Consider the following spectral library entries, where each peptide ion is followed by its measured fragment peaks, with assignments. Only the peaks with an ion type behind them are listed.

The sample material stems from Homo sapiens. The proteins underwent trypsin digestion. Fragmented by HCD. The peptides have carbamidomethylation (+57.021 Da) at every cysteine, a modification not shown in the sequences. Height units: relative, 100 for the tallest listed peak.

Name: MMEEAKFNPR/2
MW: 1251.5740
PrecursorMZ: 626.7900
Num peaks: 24
102.06 27 E immonium
104.05 55 M immonium
120.08 12 F immonium
175.12 50 y1
200.14 11 int AK
235.09 89 a2
259.09 11 int EE
261.09 15 int ME
263.09 51 b2
272.17 31 y2
386.21 22 y3
390.13 13 int MEE
392.13 34 b3
422.23 13 y7-H2O++
431.23 14 y7++
486.75 41 y8-H2O++
495.75 60 y8++
533.28 68 y4
561.28 61 y9++
661.38 56 y5
732.42 67 y6
861.46 64 y7
990.50 100 y8
1121.54 19 y9
Match confidence: fairly high, 90%

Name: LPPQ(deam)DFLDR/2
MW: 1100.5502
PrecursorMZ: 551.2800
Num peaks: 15
86.10 100 L/I immonium
88.04 2 D immonium
120.08 22 F immonium
158.09 4 y1-NH3
175.12 27 y1
183.15 26 a2
199.11 3 int PQ(deam)-CO
201.12 6 int LD-CO
211.14 10 b2
227.10 4 int PQ(deam)
229.12 7 int LD
439.18 1 int PPQ(deam)D
665.32 5 y5
794.36 6 y6
891.42 36 y7
Match confidence: fairly high, 90%

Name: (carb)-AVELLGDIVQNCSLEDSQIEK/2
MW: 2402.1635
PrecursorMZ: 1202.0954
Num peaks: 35
101.07 6 Q immonium
129.10 8 y1-H2O
130.09 5 y1-NH3
147.11 9 y1
171.11 4 int LG
214.12 23 b2
215.14 4 int EL-CO
229.12 10 int VE
242.15 6 int QI
243.13 7 int EL
258.14 8 y2-H2O
276.16 10 y2
286.14 5 int LGD
342.21 6 int VEL
343.16 86 b3
389.24 9 y3
399.23 8 int LLGD
428.25 5 a4
456.25 100 b4
517.30 4 y4
569.33 52 b5
604.33 15 y5
626.35 14 b6
719.36 16 y6
741.38 18 b7
848.40 15 y7
854.46 10 b8
961.49 5 y8
1048.51 10 y9
1208.54 10 y10
1322.59 16 y11
1433.63 10 y12-NH3
1450.64 11 y12
1549.72 15 y13
1834.86 6 y16
Match confidence: high, 99%